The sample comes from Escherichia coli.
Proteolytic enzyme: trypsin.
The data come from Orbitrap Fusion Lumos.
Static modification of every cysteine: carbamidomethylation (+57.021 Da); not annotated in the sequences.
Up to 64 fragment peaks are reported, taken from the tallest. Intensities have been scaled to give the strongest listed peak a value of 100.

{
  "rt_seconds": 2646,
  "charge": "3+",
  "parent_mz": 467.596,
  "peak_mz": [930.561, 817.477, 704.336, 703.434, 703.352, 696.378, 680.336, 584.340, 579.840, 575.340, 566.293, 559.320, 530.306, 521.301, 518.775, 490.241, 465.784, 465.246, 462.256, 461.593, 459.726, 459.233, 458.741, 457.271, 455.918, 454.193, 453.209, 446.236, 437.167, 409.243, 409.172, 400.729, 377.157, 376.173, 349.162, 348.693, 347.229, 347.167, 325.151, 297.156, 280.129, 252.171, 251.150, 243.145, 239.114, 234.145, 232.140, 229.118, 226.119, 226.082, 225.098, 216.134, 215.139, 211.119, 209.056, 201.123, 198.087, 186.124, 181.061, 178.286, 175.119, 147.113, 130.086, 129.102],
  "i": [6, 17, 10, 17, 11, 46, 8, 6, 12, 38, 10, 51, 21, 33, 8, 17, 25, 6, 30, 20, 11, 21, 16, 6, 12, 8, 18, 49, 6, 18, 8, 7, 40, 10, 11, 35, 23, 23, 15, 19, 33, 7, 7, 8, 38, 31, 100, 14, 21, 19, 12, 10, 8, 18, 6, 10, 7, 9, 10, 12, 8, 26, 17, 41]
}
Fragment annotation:
129.10,y1-H2O
130.09,y1-NH3
147.11,y1
216.13,y2-H2O
225.10,b2-H2O
226.08,b2-NH3
234.15,y2
325.15,b3-NH3
347.23,y3
400.73,y7-NH3++
409.24,y7++
453.21,b4-H2O
454.19,b4-NH3
457.27,y8-NH3++
461.59,precursor-H2O+++
462.26,y4
465.78,y8++
518.78,b9-H2O++
521.30,y9-H2O++
530.31,y9++
566.29,b5-H2O
575.34,y5
579.84,y10++
680.34,b6-H2O
703.43,y6
817.48,y7
930.56,y8
Ranking: {"QNVELNKLDLSK": 0.99}
Modified residues: none; Calculated mass: 1399.7671 Da; Bonds covered: 10 of 11; Protein: Ribosomal RNA large subunit methyltransferase I (rlmI, Q8XD85); Location: 261-272; Taxon: Escherichia coli; Precursor neutral mass: 1399.766 Da; Order taken from the database: Q1-N2